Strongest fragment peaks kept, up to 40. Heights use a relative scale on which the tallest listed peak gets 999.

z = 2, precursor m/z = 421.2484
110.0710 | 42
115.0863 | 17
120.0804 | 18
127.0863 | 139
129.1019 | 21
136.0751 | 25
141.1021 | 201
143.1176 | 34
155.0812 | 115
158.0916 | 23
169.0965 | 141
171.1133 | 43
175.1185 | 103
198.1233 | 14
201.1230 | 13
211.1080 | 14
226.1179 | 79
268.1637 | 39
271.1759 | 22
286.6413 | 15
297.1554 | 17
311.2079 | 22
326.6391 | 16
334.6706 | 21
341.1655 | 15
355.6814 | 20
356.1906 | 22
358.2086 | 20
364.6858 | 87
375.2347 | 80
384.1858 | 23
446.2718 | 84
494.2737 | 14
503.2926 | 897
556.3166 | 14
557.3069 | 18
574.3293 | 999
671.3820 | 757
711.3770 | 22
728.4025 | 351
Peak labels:
y1 +R 175.1185
y3 +SL 375.2347
y4 +A 446.2718
y5 +G 503.2926
y6 +A 574.3293
y7 +P 671.3820
y8 +G 728.4025
b2 +LG 171.1133
b3 +P 268.1637
y1-17 158.0916
y2-17 271.1759
y3-17 358.2086
y6-18 556.3166
y6-17 557.3069
y8-17 711.3770
y8-17^2 356.1906
a2 143.1176
int. GP-28 127.0863
int. PA-28 141.1021
int. GP 155.0812
int. PA 169.0965
int. SL 201.1230
int. GPA 226.1179
int. PAGA 297.1554
int. PAGAS 384.1858
Sequences that fit:
1) LGPAGASLR - 0.99
Modified residues: none
Formula: C36H64N12O11
Calculated mass: 840.4818 Da
Error: +0.6 ppm
Share of listed intensity explained: 92%
Bonds covered: 7 of 8
Measured neutral mass: 840.482 Da

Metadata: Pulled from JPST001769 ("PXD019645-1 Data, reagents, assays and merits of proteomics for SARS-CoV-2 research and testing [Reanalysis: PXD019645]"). The protease here was trypsin. Instrument for these spectra: Orbitrap Fusion Lumos.